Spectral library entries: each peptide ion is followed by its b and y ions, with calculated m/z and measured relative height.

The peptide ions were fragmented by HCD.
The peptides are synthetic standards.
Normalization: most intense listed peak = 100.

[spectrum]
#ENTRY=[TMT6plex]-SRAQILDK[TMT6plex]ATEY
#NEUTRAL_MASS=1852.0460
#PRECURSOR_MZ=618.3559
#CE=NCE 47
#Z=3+
ProductMz | relative abundance | annotation
655.36 | 100 | y9++
507.30 | 89 | b7++
1013.59 | 58 | b7
544.34 | 45 | b3
473.30 | 21 | b2
336.70 | 18 | b4++
237.16 | 17 | b2++
672.40 | 15 | b4
182.08 | 13 | y1
785.48 | 12 | b5
840.47 | 11 | y5
393.25 | 10 | b5++
898.57 | 9 | b6
449.79 | 8 | b6++
317.20 | 7 | b1
955.49 | 6 | y6
685.93 | 4 | b8++
272.67 | 3 | b3++
1068.58 | 3 | y7

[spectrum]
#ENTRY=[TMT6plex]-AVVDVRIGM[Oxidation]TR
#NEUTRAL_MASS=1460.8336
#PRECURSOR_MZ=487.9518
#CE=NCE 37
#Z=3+
ProductMz | relative abundance | annotation
614.37 | 100 | b4
424.74 | 40 | y7++
400.28 | 21 | b2
301.21 | 14 | b1
175.12 | 12 | y1
499.34 | 12 | b3
593.31 | 5 | y5
276.17 | 3 | y2
435.27 | 3 | b6++
480.22 | 3 | y4
520.33 | 2 | b8++
713.44 | 2 | b5

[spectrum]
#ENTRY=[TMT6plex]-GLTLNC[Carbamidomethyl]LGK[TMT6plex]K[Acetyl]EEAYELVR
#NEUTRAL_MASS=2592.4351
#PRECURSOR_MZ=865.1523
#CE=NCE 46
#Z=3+
ProductMz | relative abundance | annotation
175.12 | 100 | y1
287.19 | 87 | b1
501.32 | 83 | b3
400.28 | 64 | b2
387.27 | 41 | y3
614.41 | 36 | b4
728.45 | 36 | b5
750.41 | 23 | y6
888.48 | 20 | b6
879.46 | 14 | y7
274.19 | 13 | y2
516.31 | 9 | y4
922.52 | 9 | b12++
708.43 | 8 | b9++
1001.57 | 7 | b7
1008.50 | 7 | y8
1178.61 | 7 | y9
1058.59 | 6 | b8
679.38 | 5 | y5
793.48 | 4 | b10++

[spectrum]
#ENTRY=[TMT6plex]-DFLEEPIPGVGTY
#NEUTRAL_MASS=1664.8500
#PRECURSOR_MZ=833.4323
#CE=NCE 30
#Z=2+
ProductMz | relative abundance | annotation
1073.57 | 100 | b7
593.29 | 96 | y6
863.43 | 34 | b5
960.49 | 21 | b6
734.39 | 12 | b4
605.35 | 10 | b3
182.08 | 7 | y1
492.27 | 4 | b2
1326.71 | 4 | b10
283.13 | 3 | y2
340.15 | 3 | y3
345.20 | 3 | b1
1227.65 | 3 | b9
439.22 | 2 | y4

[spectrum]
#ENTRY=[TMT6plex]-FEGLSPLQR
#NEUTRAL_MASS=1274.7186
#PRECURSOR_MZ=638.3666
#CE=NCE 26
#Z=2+
ProductMz | relative abundance | annotation
763.42 | 100 | b5
175.12 | 78 | y1
770.45 | 70 | y7
506.28 | 65 | b2
1101.61 | 63 | b8
973.56 | 53 | b7
899.49 | 52 | y8
676.39 | 41 | b4
377.24 | 37 | b1
600.35 | 20 | y5
513.31 | 14 | y4
563.30 | 13 | b3
713.43 | 8 | y6

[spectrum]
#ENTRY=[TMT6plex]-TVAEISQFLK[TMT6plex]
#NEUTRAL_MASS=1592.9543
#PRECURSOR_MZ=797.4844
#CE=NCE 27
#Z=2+
ProductMz | relative abundance | annotation
376.28 | 100 | y1
630.37 | 81 | b4
851.52 | 79 | y5
430.29 | 70 | b2
743.45 | 67 | b5
331.22 | 62 | b1
964.60 | 48 | y6
501.32 | 44 | b3
636.43 | 44 | y3
1164.68 | 41 | y8
489.36 | 36 | y2
1218.69 | 29 | b9
1263.75 | 26 | y9
830.48 | 25 | b6
1093.65 | 23 | y7
958.54 | 22 | b7
764.49 | 20 | y4
1105.61 | 20 | b8

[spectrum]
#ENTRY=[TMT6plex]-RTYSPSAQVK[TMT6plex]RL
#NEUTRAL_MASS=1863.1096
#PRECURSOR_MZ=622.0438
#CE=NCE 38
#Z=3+
ProductMz | relative abundance | annotation
739.93 | 100 | y11++
386.27 | 56 | b1
560.80 | 54 | b8++
788.96 | 37 | b10++
689.41 | 36 | y10++
461.25 | 22 | b6++
496.77 | 19 | b7++
607.87 | 19 | y9++
369.21 | 14 | b4++
737.41 | 14 | b4
472.32 | 10 | y6++
744.53 | 10 | y4
288.20 | 9 | y2
921.50 | 9 | b6
992.54 | 9 | b7
1120.59 | 9 | b8
1127.71 | 9 | y8
372.77 | 7 | y4++
323.23 | 6 | y3++
417.74 | 6 | b5++
436.80 | 5 | y5++
132.10 | 4 | y1

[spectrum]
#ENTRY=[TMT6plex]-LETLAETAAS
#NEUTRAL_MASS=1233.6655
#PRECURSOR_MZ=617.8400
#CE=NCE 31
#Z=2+
ProductMz | relative abundance | annotation
686.43 | 100 | b4
757.47 | 97 | b5
886.51 | 62 | b6
987.56 | 24 | b7
177.09 | 19 | y2
573.34 | 19 | b3
1058.59 | 11 | b8
472.30 | 8 | b2
343.25 | 5 | b1
106.05 | 4 | y1
248.12 | 3 | y3
349.17 | 3 | y4

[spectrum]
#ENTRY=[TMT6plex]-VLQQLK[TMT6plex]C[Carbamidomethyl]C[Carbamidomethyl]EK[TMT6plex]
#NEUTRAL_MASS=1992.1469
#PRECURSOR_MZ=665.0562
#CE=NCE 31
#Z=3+
ProductMz | relative abundance | annotation
832.97 | 100 | y9++
329.24 | 46 | b1
584.89 | 35 | b6++
776.42 | 32 | y8++
825.38 | 28 | y4
376.28 | 25 | y1
712.39 | 25 | y7++
809.45 | 25 | b9++
442.32 | 23 | b2
591.82 | 22 | y5++
648.36 | 22 | y6++
698.44 | 15 | b4
570.38 | 14 | b3
811.52 | 10 | b5
505.32 | 7 | y2
744.93 | 6 | b8++
1182.64 | 5 | y5
1295.72 | 2 | y6
1423.78 | 2 | y7

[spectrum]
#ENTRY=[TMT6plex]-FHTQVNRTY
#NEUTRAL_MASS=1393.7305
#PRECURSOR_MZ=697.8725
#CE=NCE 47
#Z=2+
ProductMz | relative abundance | annotation
377.24 | 100 | b1
514.30 | 93 | b2
615.35 | 52 | b3
743.40 | 33 | b4
881.45 | 30 | y7
780.40 | 24 | y6
182.08 | 20 | y1
439.23 | 19 | y3
553.27 | 18 | y4
1018.51 | 15 | y8
372.21 | 13 | b4++
956.52 | 13 | b6
652.34 | 8 | y5